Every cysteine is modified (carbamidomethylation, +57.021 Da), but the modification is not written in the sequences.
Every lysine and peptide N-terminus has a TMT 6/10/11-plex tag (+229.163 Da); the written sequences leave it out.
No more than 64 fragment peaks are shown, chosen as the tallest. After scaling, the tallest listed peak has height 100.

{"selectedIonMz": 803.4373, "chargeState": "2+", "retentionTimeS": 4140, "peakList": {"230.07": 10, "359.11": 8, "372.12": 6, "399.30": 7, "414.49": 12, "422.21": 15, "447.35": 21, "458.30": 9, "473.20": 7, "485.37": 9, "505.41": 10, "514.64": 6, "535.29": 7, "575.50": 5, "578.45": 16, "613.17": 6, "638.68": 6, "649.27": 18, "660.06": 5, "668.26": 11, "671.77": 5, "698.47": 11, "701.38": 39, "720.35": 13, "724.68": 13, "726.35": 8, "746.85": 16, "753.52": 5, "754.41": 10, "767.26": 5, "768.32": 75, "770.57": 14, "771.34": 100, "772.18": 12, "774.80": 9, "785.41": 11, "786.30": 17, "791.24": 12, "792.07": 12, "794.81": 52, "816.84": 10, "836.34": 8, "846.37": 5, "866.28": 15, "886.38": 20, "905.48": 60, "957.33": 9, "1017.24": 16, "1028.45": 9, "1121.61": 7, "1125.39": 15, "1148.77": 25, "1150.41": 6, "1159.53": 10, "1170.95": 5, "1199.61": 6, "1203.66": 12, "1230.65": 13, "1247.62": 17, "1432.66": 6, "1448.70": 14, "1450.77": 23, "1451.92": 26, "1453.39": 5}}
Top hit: EVQDNAAAMAK
Reliability: 99%
PTMs: only the fixed ones
Monoisotopic mass: 1604.8598 Da
Error: +0.2 ppm
Explained intensity: 36%
Bond coverage: 9 of 10
Protein match: ATP-dependent RNA helicase DOB1 (PAPYR_3085, A0ABQ8UNS2)
Protein positions: 353-363
Organism: Paratrimastix pyriformis
What each peak is: y7 at 905.48, parent-H2O²⁺ at 794.81, b4 at 701.38, y9 at 1148.77, y2 at 447.35, b6 at 886.38, y4 at 649.27, y10 at 1247.62, y3 at 578.45, b10 at 1230.65, y5 at 720.35, y6 at 791.24, b9 at 1159.53, b7 at 957.33, b8 at 1028.45, b2 at 458.30, b1 at 359.11

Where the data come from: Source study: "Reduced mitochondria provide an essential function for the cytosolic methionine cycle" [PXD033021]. The sample under study is from Paratrimastix pyriformis. Recorded for this sample: material: cells; tmt channels: differential centrifugation subcellular fractions (LOPIT). The protein sample was treated with trypsin for digestion. How were the spectra acquired? On Orbitrap Fusion, using CID. MS2 resolution: low (0.5 m/z tolerance).